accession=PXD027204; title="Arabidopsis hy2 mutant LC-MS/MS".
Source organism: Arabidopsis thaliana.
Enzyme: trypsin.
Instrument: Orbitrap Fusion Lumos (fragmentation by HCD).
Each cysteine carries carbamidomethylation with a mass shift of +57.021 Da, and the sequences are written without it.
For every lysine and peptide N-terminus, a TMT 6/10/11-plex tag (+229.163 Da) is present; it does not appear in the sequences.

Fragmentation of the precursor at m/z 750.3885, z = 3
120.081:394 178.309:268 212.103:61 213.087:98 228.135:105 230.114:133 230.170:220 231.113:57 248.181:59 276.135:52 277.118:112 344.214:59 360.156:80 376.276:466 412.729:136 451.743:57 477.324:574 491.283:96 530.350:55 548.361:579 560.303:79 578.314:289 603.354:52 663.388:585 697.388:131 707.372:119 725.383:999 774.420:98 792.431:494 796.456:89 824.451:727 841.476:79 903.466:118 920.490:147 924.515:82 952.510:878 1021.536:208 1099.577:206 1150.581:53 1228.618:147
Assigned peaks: 120.081 = imm F, 212.103 = int. TQ-H2O, 228.135 = int. VQ, 230.114 = int. TQ, 230.170 = tag ion, 276.135 = int. QF, 277.118 = int. FE, 344.214 = b1+, 376.276 = y1+, 451.743 = y6-H2O++, 477.324 = y2+, 491.283 = b2+, 530.350 = y3-H2O+, 548.361 = y3+, 560.303 = b3-H2O+, 578.314 = b3+, 663.388 = y4+, 697.388 = a4+, 707.372 = b4-H2O+, 725.383 = b4+, 774.420 = y5-H2O+, 792.431 = y5+, 796.456 = a5+, 824.451 = b5+, 903.466 = y6-NH3+, 920.490 = y6+, 924.515 = a6+, 952.510 = b6+, 1021.536 = y7+, 1099.577 = b7+, 1150.581 = y8+, 1228.618 = b8+
Match: NFSFVQFETQEDATK
How sure: very strong, 99%
Elemental formula: C96[13C]8H155N21[15N]2O32
Theoretical neutral mass: 2248.1418 Da
Share of listed intensity explained: 91%
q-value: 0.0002
Stretches of unproven order: none